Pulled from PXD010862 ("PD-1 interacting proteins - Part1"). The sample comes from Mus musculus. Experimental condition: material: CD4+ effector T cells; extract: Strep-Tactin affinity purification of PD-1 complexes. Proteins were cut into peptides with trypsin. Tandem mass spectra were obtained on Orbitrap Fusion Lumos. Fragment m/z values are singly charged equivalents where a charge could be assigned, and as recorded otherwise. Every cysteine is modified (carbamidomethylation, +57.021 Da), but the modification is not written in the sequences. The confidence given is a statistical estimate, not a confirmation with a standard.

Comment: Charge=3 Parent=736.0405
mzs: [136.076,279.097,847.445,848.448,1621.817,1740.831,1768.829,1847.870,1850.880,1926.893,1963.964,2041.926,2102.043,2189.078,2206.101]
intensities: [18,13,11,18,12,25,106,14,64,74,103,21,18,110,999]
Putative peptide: NKLNDLEDALQQAKEDLAR, carrying a sodium ion in place of a proton (+21.982 Da) at an undetermined site
Probability: 0.40
Close rivals: none
Neutral mass: 2205.100 Da
Peak identities:
mz,ion
1621.817,y14
1847.870,b16
1850.880,y16
1963.964,y17
2206.101,precursor